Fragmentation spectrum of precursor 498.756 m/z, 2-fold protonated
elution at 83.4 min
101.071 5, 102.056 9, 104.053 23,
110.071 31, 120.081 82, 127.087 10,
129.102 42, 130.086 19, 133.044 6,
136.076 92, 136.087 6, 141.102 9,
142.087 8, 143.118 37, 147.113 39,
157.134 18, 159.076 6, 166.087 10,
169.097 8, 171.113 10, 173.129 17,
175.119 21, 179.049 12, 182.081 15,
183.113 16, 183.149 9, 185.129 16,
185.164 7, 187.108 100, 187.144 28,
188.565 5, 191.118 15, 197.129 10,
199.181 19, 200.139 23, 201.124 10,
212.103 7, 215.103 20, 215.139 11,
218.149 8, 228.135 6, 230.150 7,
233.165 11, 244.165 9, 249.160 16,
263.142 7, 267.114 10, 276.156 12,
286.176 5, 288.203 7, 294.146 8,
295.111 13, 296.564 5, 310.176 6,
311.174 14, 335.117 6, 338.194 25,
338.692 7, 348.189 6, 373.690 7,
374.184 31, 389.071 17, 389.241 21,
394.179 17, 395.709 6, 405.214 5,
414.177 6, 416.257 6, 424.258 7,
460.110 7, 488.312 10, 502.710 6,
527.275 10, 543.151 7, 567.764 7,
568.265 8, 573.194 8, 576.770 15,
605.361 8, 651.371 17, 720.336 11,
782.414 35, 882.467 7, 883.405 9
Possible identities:
- DVMYVLEK: 0.99
Chemical formula: C45H73N9O14S | Calculated monoisotopic mass: 995.4998 Da | Neutral mass: 995.497 Da
Matched peaks:
102.056,Imm-E
104.053,Imm-M
129.102,y1-H2O
130.086,y1-NH3
136.076,Imm-Y
147.113,y1
187.108,a2
215.103,b2
276.156,y2
389.241,y3
394.179,internal VMY
488.312,y4
651.371,y5
782.414,y6

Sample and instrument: Protein cleavage by trypsin. Spectra were acquired by HCD fragmentation.